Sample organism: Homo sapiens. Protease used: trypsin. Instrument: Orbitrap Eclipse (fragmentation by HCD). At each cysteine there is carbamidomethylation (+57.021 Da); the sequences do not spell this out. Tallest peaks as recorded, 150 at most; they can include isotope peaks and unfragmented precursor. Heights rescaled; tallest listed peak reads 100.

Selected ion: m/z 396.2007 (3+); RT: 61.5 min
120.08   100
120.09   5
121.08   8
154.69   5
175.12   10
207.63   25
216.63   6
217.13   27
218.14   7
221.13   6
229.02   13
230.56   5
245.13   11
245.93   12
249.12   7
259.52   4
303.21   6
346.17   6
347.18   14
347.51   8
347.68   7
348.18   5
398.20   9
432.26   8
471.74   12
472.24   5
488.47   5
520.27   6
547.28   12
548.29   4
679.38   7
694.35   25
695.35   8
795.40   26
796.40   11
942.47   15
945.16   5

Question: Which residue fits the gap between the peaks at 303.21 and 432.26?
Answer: The observed gap, 129.05, agrees with the residue mass of glutamate (E), 129.04.

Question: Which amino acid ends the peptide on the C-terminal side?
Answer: Arginine, symbol R.

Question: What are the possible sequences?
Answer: FPFTFDEKR (firm)

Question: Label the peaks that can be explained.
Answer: 120.08 = imm F, 121.08 = imm F isotope, 175.12 = y1, 207.63 = y3-H2O++, 216.63 = y3++, 217.13 = a2, 218.14 = a2 isotope, 221.13 = int. FT-CO, 245.13 = b2, 249.12 = int. FT, 303.21 = y2, 346.17 = int. PFT, 347.18 = y8+++, 347.51 = y8+++ isotope, 398.20 = y6++, 432.26 = y3, 471.74 = y7++, 472.24 = y7++ isotope, 520.27 = y8++, 547.28 = y4, 548.29 = y4 isotope, 694.35 = y5, 695.35 = y5 isotope, 795.40 = y6, 796.40 = y6 isotope, 942.47 = y7